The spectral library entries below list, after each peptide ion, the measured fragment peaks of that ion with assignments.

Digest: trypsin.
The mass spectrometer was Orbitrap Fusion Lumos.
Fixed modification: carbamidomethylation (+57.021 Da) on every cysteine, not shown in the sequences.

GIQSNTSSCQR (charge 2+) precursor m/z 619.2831
939.391; 100 = y(8),
1049.449; 42 = y(9)-H2O,
852.363; 40 = y(7),
738.318; 34 = y(6),
637.270; 28 = y(5),
143.118; 28 = a(2),
550.239; 23 = y(4),
1067.443; 22 = y(9),
463.182; 20,
954.366; 18,
601.270; 17,
922.368; 15 = y(8)-NH3,
1011.080; 14,
1050.425; 14 = y(9)-NH3,
171.113; 12 = b(2),
559.246; 11,
516.709; 11,
175.119; 11 = y(1),
835.341; 8 = y(7)-NH3,
921.385; 8 = y(8)-H2O,
1098.573; 7,
580.639; 7,
567.573; 7,
531.948; 7,
519.084; 7,
299.171; 7 = b(3),
575.246; 7,
216.097; 7 = int QS,
720.310; 6 = y(6)-H2O,
630.140; 6,
687.050; 6,
529.404; 6,
605.245; 6,
574.231; 6,
198.087; 6 = int QS-H2O,
590.950; 6,
244.165; 6,
585.245; 6,
623.105; 5,
548.498; 5,
601.600; 5,
578.581; 5,
396.156; 5,
487.206; 5,
445.175; 5,
834.354; 5 = y(7)-H2O,
644.612; 5,
464.209; 5,
313.116; 4,
504.881; 4,
516.219; 4,
522.211; 4,
474.402; 4,
171.077; 4,
570.630; 4,
199.072; 4,
419.852; 4,
478.965; 4,
446.241; 4,
508.198; 3,
450.511; 3,
245.094; 3,
311.406; 3,
188.102; 3 = int QS-CO
Probability correct: 99%

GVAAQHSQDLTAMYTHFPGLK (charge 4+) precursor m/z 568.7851
1136.605; 100,
1039.552; 42,
942.500; 23,
962.507; 21 = y(8),
414.271; 21 = y(4),
885.478; 17,
1093.553; 16 = y(9),
738.319; 15,
799.448; 14 = y(7),
934.442; 14,
698.398; 12 = y(6),
1023.496; 11,
1164.591; 11 = y(10),
561.340; 11 = y(5),
1265.635; 10 = y(11),
2116.026; 10 = y(19),
616.378; 8,
952.450; 8,
1846.909; 6,
1005.471; 5,
852.391; 5,
755.416; 5,
503.293; 5,
1708.831; 4 = y(15),
1154.526; 4,
788.425; 4,
823.409; 4,
892.463; 4,
863.409; 4,
851.400; 4,
1118.594; 3,
906.456; 3,
157.088; 3,
918.455; 3,
1049.531; 3,
408.198; 3 = int AAQH,
480.245; 3,
894.435; 3,
521.244; 3,
228.134; 3 = b(3),
495.233; 3,
708.350; 3,
260.196; 2 = y(2),
731.397; 2,
990.471; 2 = b(10)-NH3,
380.203; 2,
549.249; 2 = int YTHF,
680.289; 2,
175.119; 2,
1263.635; 2,
754.406; 2,
217.135; 2,
723.339; 2,
424.186; 2,
201.122; 2,
751.323; 2,
615.972; 2 = y(16)^3,
1262.632; 2,
623.293; 2,
653.322; 2,
761.904; 2,
593.328; 2,
285.134; 2,
765.376; 2
Probability correct: 99%